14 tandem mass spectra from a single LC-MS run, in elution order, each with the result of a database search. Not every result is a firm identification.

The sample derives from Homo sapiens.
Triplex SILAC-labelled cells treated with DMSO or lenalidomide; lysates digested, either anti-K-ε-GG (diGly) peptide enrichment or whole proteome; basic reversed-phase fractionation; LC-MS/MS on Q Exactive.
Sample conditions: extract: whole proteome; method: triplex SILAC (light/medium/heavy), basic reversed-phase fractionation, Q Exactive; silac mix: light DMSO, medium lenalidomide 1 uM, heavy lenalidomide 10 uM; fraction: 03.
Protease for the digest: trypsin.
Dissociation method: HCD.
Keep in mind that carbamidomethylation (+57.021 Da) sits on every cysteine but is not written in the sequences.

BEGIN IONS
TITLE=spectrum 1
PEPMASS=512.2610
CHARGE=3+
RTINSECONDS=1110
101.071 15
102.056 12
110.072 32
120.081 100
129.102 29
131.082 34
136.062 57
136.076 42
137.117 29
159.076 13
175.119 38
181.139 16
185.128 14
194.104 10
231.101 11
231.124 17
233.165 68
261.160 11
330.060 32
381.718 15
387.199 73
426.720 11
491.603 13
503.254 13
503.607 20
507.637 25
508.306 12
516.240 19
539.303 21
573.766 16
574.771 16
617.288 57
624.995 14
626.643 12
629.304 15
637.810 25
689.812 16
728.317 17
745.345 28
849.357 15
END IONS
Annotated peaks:
- 175.119: y(1) +R
- 387.199: y(3) +PD
- 194.104: y(3) 2+
- 516.240: y(4) +E
- 617.288: y(5) +T
- 745.345: y(6) +Q
- 573.766: y(9) 2+ +HTY
- 637.810: y(10) 2+ +K
- 261.160: b(2) +FI
- 728.317: y(6)-NH3
- 629.304: y(10)-NH3 2+
- 508.306: b(4)-H2O
- 233.165: a(2)
- 101.071: imm Q
- 102.056: imm E
- 110.072: imm H
- 120.081: imm F
- 136.076: imm Y
Interpretation: FIKHTYQTEPDR (confidence 0.99)

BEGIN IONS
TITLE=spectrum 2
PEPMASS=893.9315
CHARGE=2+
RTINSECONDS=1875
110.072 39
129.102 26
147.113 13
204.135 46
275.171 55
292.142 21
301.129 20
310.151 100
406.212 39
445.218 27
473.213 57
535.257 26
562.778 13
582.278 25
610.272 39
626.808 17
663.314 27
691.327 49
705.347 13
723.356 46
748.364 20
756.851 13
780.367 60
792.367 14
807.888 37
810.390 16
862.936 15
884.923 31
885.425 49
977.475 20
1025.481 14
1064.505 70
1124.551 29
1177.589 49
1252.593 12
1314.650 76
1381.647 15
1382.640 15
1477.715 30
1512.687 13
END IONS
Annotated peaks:
- 147.113: y(1) +K
- 204.135: y(2) +G
- 275.171: y(3) +A
- 406.212: y(4) +M
- 535.257: y(5) +E
- 663.314: y(6) +Q
- 977.475: y(9) +SQV
- 1064.505: y(10) +S
- 1177.589: y(11) +L
- 1314.650: y(12) +H
- 1477.715: y(13) +Y
- 807.888: y(14) 2+ +H
- 310.151: b(3) +ATH
- 473.213: b(4) +Y
- 610.272: b(5) +H
- 723.356: b(6) +L
- 810.390: b(7) +S
- 1025.481: b(9) +SQ
- 1124.551: b(10) +V
- 562.778: b(10) 2+
- 1252.593: b(11) +Q
- 626.808: b(11) 2+
- 1381.647: b(12) +E
- 691.327: b(12) 2+
- 1512.687: b(13) +M
- 756.851: b(13) 2+
- 792.367: b(14) 2+ +A
- 129.102: y(1)-H2O
- 292.142: b(3)-H2O
- 705.347: b(6)-H2O
- 445.218: a(4)
- 582.278: a(5)
- 884.923: precursor-H2O 2+
- 885.425: precursor-NH3 2+
- 301.129: int(HY)
- 110.072: imm H
- 1382.640: b(12) 13C
Interpretation: ATHYHLSSQVQEMAGK (confidence 0.99)

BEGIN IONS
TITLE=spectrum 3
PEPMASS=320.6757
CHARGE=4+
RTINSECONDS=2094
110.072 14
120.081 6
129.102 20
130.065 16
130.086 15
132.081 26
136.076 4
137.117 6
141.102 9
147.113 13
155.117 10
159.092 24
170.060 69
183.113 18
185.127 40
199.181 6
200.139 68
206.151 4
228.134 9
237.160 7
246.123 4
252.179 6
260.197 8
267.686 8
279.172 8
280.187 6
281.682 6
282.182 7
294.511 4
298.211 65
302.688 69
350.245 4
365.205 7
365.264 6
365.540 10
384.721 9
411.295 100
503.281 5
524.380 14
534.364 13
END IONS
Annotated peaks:
- 147.113: y(1) +K
- 260.197: y(2) +L
- 503.281: y(4) +NE
- 384.721: y(6) 2+ +HK
- 294.511: y(7) 3+ +L
- 365.205: y(9) 3+ +PD
- 129.102: y(1)-H2O
- 130.086: y(1)-NH3
- 110.072: imm H
- 159.092: imm W
Interpretation: WPDLHKNELK (confidence 0.90)

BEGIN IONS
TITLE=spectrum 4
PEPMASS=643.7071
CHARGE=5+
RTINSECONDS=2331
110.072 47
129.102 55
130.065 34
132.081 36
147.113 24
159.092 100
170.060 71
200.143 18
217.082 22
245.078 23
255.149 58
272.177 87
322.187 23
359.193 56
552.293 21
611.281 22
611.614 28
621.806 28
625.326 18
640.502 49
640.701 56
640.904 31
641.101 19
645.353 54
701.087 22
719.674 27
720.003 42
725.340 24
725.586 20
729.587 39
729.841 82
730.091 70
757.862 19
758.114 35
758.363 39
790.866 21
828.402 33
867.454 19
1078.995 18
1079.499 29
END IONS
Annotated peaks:
- 147.113: y(1) +K
- 359.193: y(3) +PD
- 790.866: y(13) 2+
- 611.281: y(15) 3+ +NH
- 1078.995: y(18) 2+ +PID
- 719.674: y(18) 3+
- 828.402: y(21) 3+ +PTK
- 129.102: y(1)-H2O
- 272.177: a(2)
- 110.072: imm H
- 159.092: imm W
- 611.614: y(15) 3+ 13C
- 720.003: y(18) 3+ 13C
- 1079.499: y(18) 2+ 13C
Interpretation: WLDESTPTKPIDNHACLCSHDKLHPDK (confidence 0.60)

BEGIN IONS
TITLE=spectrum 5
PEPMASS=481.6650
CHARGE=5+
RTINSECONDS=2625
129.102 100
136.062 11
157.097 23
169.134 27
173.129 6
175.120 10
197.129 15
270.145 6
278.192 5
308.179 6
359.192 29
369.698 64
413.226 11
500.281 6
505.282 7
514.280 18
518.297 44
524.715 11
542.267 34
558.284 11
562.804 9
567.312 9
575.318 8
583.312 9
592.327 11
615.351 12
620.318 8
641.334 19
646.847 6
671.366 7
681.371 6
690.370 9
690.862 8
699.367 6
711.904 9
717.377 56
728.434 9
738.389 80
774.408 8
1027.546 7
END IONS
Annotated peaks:
- 175.120: y(1) +R
- 413.226: y(3) +TH
- 542.267: y(4) +E
- 641.334: y(5) +V
- 738.389: y(6) +P
- 369.698: y(6) 2+
- 562.804: y(10) 2+
- 157.097: b(2) +GV
- 592.327: b(12) 2+
- 583.312: b(12)-H2O 2+
- 681.371: b(14)-H2O 2+
- 129.102: a(2)
- 169.134: int(PV-CO)
- 197.129: int(PV)
Interpretation: GVAGLRDGKEVTPVSSIPVETHR (confidence 0.90)

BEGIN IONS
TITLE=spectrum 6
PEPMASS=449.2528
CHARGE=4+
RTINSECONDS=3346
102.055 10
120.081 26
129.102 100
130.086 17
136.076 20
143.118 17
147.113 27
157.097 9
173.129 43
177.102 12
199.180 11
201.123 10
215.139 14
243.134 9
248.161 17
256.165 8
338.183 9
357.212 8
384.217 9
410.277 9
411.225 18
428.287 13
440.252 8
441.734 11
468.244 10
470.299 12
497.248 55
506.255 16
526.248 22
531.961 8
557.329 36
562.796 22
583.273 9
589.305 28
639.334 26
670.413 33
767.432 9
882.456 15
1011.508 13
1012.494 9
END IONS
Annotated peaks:
- 147.113: y(1) +K
- 248.161: y(2) +T
- 411.225: y(3) +Y
- 526.248: y(4) +D
- 639.334: y(5) +I
- 767.432: y(6) +K
- 384.217: y(6) 2+
- 882.456: y(7) +D
- 441.734: y(7) 2+
- 1011.508: y(8) +E
- 506.255: y(8) 2+
- 562.796: y(9) 2+ +I
- 531.961: y(13) 3+
- 201.123: b(2) +SL
- 428.287: b(4) +KV
- 557.329: b(5) +E
- 670.413: b(6) +L
- 129.102: y(1)-H2O
- 130.086: y(1)-NH3
- 497.248: y(8)-H2O 2+
- 410.277: b(4)-H2O
- 173.129: a(2)
- 215.139: int(EL-CO)
- 243.134: int(EL)
- 357.212: int(KVE)
- 470.299: int(LKVE)
- 102.055: imm E
- 136.076: imm Y
Interpretation: SLKVELIEDKIDYTK (confidence 0.99)

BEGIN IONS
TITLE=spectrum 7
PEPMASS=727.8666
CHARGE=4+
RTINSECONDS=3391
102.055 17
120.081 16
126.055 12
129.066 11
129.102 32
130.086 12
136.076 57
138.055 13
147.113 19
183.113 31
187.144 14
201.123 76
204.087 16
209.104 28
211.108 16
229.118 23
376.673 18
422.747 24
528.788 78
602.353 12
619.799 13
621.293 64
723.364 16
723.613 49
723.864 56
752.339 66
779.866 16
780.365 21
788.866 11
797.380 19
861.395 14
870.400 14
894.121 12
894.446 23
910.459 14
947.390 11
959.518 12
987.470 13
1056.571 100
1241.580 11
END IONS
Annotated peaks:
- 147.113: y(1) +K
- 602.353: y(5)
- 422.747: y(7) 2+ +NK
- 959.518: y(8) +D
- 1056.571: y(9) +P
- 528.788: y(9) 2+
- 894.121: y(22) 3+
- 229.118: b(2) +EV
- 788.866: b(13) 2+
- 870.400: b(14) 2+ +Y
- 129.102: y(1)-H2O
- 130.086: y(1)-NH3
- 211.108: b(2)-H2O
- 779.866: b(13)-H2O 2+
- 780.365: b(13)-NH3 2+
- 861.395: b(14)-H2O 2+
- 102.055: a(1)
- 201.123: a(2)
- 723.364: precursor-H2O 4+
- 723.613: precursor-NH3 4+
- 120.081: imm F
- 136.076: imm Y
- 723.864: precursor-NH3 4+ 13C
Interpretation: EVEDSKKPNCFELYIPDNKDQVIK (confidence 0.90)

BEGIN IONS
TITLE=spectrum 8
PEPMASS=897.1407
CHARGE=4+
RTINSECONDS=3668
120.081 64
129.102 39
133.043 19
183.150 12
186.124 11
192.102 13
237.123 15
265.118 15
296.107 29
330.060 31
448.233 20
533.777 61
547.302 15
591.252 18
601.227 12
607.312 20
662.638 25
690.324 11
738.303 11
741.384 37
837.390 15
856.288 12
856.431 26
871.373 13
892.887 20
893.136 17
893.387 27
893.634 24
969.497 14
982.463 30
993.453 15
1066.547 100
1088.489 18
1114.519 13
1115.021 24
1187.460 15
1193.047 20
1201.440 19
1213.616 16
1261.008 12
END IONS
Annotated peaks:
- 448.233: y(3) +LCR
- 547.302: y(4) +V
- 741.384: y(6) +GH
- 969.497: y(8) +LD
- 1066.547: y(9) +P
- 533.777: y(9) 2+
- 1213.616: y(10) +F
- 607.312: y(10) 2+
- 1193.047: y(21) 2+
- 1201.440: b(9)
- 601.227: b(9) 2+
- 738.303: b(19) 3+
- 133.043: a(1)
- 296.107: a(2)
- 892.887: precursor-NH3 4+
- 186.124: int(GK)
- 120.081: imm F
- 893.136: precursor-NH3 4+ 13C
- 893.387: precursor-NH3 4+ 13C2
- 893.634: precursor-NH3 4+ 13C3
Interpretation: CYKCEDCGKPLSIEADDNGCFPLDGHVLCR (confidence 0.90)

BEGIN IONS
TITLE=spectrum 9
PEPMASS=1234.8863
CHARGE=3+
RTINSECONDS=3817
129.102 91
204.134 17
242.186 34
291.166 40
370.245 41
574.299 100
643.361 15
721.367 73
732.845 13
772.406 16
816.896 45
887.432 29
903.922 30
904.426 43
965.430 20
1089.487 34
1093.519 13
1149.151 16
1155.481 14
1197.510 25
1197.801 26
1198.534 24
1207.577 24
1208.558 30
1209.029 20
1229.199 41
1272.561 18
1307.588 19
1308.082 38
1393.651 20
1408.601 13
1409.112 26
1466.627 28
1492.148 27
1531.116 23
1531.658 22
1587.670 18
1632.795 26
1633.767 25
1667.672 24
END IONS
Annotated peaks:
- 204.134: y(2) +GK
- 291.166: y(3) +S
- 574.299: y(5) +PW
- 721.367: y(6) +F
- 965.430: y(8) +ED
- 1093.519: y(9) +K
- 1207.577: y(10) +N
- 1393.651: y(11) +W
- 732.845: y(12) 2+ +A
- 1632.795: y(14) +PA
- 816.896: y(14) 2+
- 903.922: y(16) 2+ +SS
- 1307.588: y(24) 2+
- 1408.601: y(26) 2+ +SD
- 242.186: b(2) +IK
- 370.245: b(3) +Q
- 643.361: b(5) +CL
- 772.406: b(6) +E
- 887.432: b(7) +D
- 1089.487: b(9) +SD
- 1155.481: b(22) 2+
- 129.102: y(1)-H2O
- 1229.199: precursor-NH3 3+
- 904.426: y(16) 2+ 13C
- 1308.082: y(24) 2+ 13C
- 1409.112: y(26) 2+ 13C
Interpretation: IKQCLEDSDAGASNEYDSSPAAWNKEDFPWSGK (confidence 0.99)

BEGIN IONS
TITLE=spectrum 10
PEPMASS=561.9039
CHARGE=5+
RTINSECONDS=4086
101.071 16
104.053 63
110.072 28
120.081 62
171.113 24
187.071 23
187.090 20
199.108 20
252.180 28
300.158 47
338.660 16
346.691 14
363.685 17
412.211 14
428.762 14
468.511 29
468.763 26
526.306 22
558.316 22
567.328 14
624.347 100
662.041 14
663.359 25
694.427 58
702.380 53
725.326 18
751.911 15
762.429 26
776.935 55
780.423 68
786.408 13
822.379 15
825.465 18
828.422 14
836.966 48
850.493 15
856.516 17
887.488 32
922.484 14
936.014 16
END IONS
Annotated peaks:
- 702.380: y(12) 2+
- 751.911: y(13) 2+ +V
- 780.423: y(14) 2+ +G
- 836.966: y(15) 2+ +L
- 558.316: y(15) 3+
- 887.488: y(16) 2+ +T
- 936.014: y(17) 2+ +P
- 624.347: y(17) 3+
- 662.041: y(18) 3+ +L
- 822.379: b(7)
- 171.113: int(LG)
- 199.108: int(PT)
- 101.071: imm Q
- 104.053: imm M
- 110.072: imm H
- 120.081: imm F
Interpretation: MSVFQTQLPTLGVGALKPREEPNHR (confidence 0.90)

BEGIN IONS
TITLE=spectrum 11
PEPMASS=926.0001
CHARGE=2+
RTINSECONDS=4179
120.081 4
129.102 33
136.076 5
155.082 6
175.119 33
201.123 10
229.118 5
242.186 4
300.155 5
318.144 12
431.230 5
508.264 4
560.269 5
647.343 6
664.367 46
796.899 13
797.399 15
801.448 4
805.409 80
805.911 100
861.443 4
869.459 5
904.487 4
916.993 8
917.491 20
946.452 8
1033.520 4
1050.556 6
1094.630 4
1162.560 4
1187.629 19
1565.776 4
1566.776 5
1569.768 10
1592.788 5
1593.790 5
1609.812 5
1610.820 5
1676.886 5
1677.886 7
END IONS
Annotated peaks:
- 175.119: y(1) +R
- 664.367: y(4) +WFR
- 1050.556: y(8)
- 1609.812: y(13)
- 805.409: y(13) 2+
- 869.459: y(14) 2+ +K
- 242.186: b(2) +LK
- 801.448: b(7)
- 1187.629: b(11)
- 1676.886: b(14) +WFR
- 647.343: y(4)-NH3
- 861.443: y(6)-NH3
- 1033.520: y(8)-NH3
- 1162.560: y(9)-NH3
- 1592.788: y(13)-NH3
- 796.899: y(13)-NH3 2+
- 916.993: precursor-H2O 2+
- 917.491: precursor-NH3 2+
- 155.082: int(PG)
- 201.123: int(TV)
- 318.144: int(PGY)
- 431.230: int(PGYL)
- 560.269: int(PGYLE)
- 120.081: imm F
- 136.076: imm Y
- 797.399: y(13)-NH3 2+ 13C
- 805.911: y(13) 2+ 13C
- 1593.790: y(13)-NH3 13C
- 1610.820: y(13) 13C
- 1677.886: b(14) 13C
Interpretation: LKPGYLEATVDWFRR (confidence 0.90)

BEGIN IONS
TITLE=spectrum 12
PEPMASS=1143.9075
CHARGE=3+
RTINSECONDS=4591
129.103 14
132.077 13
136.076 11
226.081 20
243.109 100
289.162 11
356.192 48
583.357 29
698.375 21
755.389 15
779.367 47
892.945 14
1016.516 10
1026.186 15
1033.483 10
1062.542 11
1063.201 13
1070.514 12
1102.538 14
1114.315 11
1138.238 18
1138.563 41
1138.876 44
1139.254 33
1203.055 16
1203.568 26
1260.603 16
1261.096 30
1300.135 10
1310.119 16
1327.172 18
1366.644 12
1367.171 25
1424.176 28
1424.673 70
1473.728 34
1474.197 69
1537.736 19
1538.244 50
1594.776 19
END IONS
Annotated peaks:
- 289.162: y(3) +GGR
- 779.367: y(7)
- 892.945: y(17) 2+
- 1138.563: y(21) 2+
- 1203.055: y(22) 2+ +E
- 1260.603: y(23) 2+ +D
- 1310.119: y(24) 2+ +V
- 1366.644: y(25) 2+ +L
- 1424.176: y(26) 2+ +D
- 1473.728: y(27) 2+ +V
- 1537.736: y(28) 2+ +K
- 1063.201: y(29) 3+ +I
- 243.109: b(2) +NQ
- 356.192: b(3) +I
- 583.357: b(5) +KV
- 698.375: b(6) +D
- 226.081: b(2)-NH3
- 1138.238: precursor-NH3 3+
- 136.076: imm Y
- 1261.096: y(23) 2+ 13C
- 1424.673: y(26) 2+ 13C
- 1538.244: y(28) 2+ 13C
Interpretation: NQIKVDLVDENFTELRGEIAGPPDTPYEGGR (confidence 0.90)

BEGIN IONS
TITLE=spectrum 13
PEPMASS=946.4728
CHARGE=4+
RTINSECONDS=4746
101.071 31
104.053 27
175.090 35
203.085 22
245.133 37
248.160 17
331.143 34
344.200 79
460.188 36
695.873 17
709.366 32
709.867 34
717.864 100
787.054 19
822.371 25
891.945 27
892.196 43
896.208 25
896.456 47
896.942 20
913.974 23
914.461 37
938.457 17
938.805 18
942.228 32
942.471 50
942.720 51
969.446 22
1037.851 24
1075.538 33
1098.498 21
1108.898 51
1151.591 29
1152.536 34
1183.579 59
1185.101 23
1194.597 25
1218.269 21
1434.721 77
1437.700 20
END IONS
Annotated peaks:
- 248.160: y(2) +TK
- 822.371: y(7)
- 969.446: y(8) +F
- 1098.498: y(9) +E
- 1183.579: y(20) 2+
- 1037.851: y(26) 3+
- 1075.538: y(27) 3+ +L
- 1151.591: y(29) 3+ +EV
- 203.085: b(2) +MA
- 331.143: b(3) +Q
- 460.188: b(4) +E
- 709.366: b(12) 2+
- 938.805: b(24) 3+
- 175.090: a(2)
- 942.228: precursor-NH3 4+
- 101.071: imm Q
- 104.053: imm M
- 709.867: b(12) 2+ 13C
- 942.471: precursor-NH3 4+ 13C
- 942.720: precursor-NH3 4+ 13C2
Interpretation: MAQEVLTHLKEHPDAWTRVDTILEFSQNMNTK (confidence 0.90)

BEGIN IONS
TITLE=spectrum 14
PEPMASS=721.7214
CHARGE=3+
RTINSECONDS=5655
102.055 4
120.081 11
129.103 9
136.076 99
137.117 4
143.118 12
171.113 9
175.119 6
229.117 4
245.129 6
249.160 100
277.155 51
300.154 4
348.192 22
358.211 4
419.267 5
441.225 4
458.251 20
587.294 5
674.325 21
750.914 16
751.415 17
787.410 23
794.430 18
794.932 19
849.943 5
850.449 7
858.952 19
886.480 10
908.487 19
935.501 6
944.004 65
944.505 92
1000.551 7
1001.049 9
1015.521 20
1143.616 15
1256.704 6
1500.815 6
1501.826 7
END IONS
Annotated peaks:
- 175.119: y(1) +R
- 458.251: y(3) +PW
- 587.294: y(4) +E
- 674.325: y(5) +S
- 787.410: y(6) +L
- 886.480: y(7) +V
- 1015.521: y(8) +E
- 1143.616: y(9) +K
- 1256.704: y(10) +L
- 1500.815: y(12) +PF
- 750.914: y(12) 2+
- 794.430: y(13) 2+ +S
- 858.952: y(14) 2+ +E
- 908.487: y(15) 2+ +V
- 944.004: y(16) 2+ +A
- 1000.551: y(17) 2+ +L
- 277.155: b(2) +YL
- 348.192: b(3) +A
- 441.225: y(3)-NH3
- 849.943: y(14)-H2O 2+
- 249.160: a(2)
- 143.118: int(AV-CO)
- 171.113: int(AV)
- 229.117: int(VE)
- 245.129: int(PF)
- 300.154: int(AVE)
- 358.211: int(PFL)
- 102.055: imm E
- 120.081: imm F
- 136.076: imm Y
- 751.415: y(12) 2+ 13C
- 794.932: y(13) 2+ 13C
- 850.449: y(14)-H2O 2+ 13C
- 944.505: y(16) 2+ 13C
- 1001.049: y(17) 2+ 13C
- 1501.826: y(12) 13C
Interpretation: YLAVESPFLKEVLSEPWR (confidence 0.99)